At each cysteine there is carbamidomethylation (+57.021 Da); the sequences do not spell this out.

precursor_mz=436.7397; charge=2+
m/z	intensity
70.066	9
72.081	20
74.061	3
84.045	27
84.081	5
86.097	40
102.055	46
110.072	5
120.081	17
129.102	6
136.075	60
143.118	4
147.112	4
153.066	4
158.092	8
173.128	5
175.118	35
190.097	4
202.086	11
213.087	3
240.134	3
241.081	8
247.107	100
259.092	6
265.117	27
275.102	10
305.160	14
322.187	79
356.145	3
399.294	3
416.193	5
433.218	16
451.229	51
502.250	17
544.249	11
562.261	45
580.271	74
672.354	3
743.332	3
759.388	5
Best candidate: LSGLPEEK
Posterior probability: 0.90
Chemical formula: C38H65N9O14 | Monoisotopic mass: 871.4651 Da | Share of listed intensity explained: 21% | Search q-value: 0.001 | Neutral mass: 871.465 Da
Peaks accounted for: imm. P = 70.066 | imm. E-H2O = 84.045 | imm. K-NH3 = 84.081 | imm. L/I = 86.097 | imm. E = 102.055 | y1-H2O = 129.102 | y1 = 147.112 | a2 = 173.128 | b3-H2O = 240.134 | y4 = 502.250 | y6 = 672.354 | y7 = 759.388

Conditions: Source organism: Schistosoma mansoni. Sample conditions: material: esophageal fragment of adult worm; time: adult, 45 days after mouse infection. Cleavage enzyme: trypsin. Source instrument: Q Exactive HF.